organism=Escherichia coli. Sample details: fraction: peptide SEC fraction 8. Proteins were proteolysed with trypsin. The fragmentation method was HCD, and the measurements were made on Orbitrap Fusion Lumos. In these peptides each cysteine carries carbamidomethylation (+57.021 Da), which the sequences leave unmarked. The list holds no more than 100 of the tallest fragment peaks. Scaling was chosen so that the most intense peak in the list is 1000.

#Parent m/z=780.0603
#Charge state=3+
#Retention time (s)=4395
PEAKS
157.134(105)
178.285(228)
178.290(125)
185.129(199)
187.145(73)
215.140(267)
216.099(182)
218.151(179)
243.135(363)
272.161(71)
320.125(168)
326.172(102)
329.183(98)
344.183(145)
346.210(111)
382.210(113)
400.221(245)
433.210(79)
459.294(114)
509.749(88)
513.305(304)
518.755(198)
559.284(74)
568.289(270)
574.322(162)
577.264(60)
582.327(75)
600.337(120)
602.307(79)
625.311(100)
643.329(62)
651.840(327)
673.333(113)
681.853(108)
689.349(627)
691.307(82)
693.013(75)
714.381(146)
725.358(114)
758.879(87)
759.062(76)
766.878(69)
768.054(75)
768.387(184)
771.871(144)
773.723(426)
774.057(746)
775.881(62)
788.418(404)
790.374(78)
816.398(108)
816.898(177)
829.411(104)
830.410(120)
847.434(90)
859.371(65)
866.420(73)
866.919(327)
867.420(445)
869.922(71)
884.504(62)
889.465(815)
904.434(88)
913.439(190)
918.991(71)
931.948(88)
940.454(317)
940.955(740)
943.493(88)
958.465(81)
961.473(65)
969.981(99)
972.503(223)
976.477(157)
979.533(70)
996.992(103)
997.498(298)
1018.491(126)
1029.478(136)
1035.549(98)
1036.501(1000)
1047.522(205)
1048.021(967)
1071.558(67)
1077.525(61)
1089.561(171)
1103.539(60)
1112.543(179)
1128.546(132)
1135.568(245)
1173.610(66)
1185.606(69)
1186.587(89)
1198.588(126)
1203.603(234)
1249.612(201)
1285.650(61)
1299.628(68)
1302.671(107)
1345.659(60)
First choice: LASQLSGW(kyn)ELNVM(ox)TVDDLQAK
Certainty: 0.75
Explained peaks:
a2	157.134
b2	185.129
int EL-CO	215.140
int SQ	216.099
y2	218.151
int EL	243.135
b3	272.161
int W(kyn)E	320.125
y3-NH3	329.183
y3	346.210
b4-H2O	382.210
b4	400.221
int W(kyn)EL	433.210
y4	459.294
y9-H2O^2+	509.749
b5	513.305
y9^2+	518.755
y10-H2O^2+	559.284
y10^2+	568.289
y5	574.322
b6-H2O	582.327
b6	600.337
y11^2+	625.311
y12-NH3^2+	673.333
y12^2+	681.853
y6	689.349
parent-H2O^3+	774.057
y7	788.418
b8-NH3	830.410
b8	847.434
y15^2+	869.922
y8	889.465
y16-H2O^2+	904.434
y16^2+	913.439
b9-H2O	958.465
y17-NH3^2+	961.473
y17^2+	969.981
y9-CH4SO	972.503
b9	976.477
y9-H2O	1018.491
y9	1036.501
b10-H2O	1071.558
y19^2+	1077.525
b10	1089.561
y10	1135.568
b11-NH3	1186.587
b11	1203.603
y11	1249.612
b12-NH3	1285.650
b12	1302.671